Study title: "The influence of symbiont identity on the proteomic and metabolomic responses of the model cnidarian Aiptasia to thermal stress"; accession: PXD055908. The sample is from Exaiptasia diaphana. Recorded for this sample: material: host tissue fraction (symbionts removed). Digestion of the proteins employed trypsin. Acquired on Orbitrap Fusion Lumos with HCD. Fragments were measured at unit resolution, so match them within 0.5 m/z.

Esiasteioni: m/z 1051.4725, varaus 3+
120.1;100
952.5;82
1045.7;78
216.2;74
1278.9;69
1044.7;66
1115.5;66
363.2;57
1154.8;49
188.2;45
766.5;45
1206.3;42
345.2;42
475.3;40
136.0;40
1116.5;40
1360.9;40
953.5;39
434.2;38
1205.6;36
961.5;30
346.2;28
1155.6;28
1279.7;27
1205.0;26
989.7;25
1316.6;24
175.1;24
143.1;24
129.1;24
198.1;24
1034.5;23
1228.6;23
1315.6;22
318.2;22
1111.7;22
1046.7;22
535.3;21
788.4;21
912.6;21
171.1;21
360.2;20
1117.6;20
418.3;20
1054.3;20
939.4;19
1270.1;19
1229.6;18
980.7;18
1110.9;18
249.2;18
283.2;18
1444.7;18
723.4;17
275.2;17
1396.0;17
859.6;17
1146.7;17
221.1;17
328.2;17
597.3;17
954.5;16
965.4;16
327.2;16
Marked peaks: y1 = 175.1, y3 = 418.3, y4 = 475.3, y6 = 766.5, y8 = 952.5, y9 = 1115.5, y10 = 1228.6, y11 = 1315.6, y12 = 1444.7, y15(2+) = 912.6, y17(2+) = 989.7, y19(2+) = 1110.9, y20(2+) = 1154.8, y21(2+) = 1205.0, y22(2+) = 1278.9, y24(2+) = 1396.0, b2 = 216.2, b3 = 363.2, b4 = 434.2, b5 = 597.3, y17-18(2+) = 980.7, b2-18 = 198.1, b3-18 = 345.2, a2 = 188.2, p-18(3+) = 1045.7, imm F = 120.1, imm Y = 136.0, y8 isotope = 953.5, y9 isotope = 1116.5, y10 isotope = 1229.6
Putative IDs:
* NTFAYFTSDQGPHLEESLYGEYQGGWR (secure, 99%)
Calculated monoisotopic mass: 3151.3948 Da
Error: +0.3 ppm
Share of listed intensity explained: 60%
Order not shown by the fragments: N1-T2, D9-Q10, G11-P12, H13-E15, G20-E21, Y22-Q23, G25-W26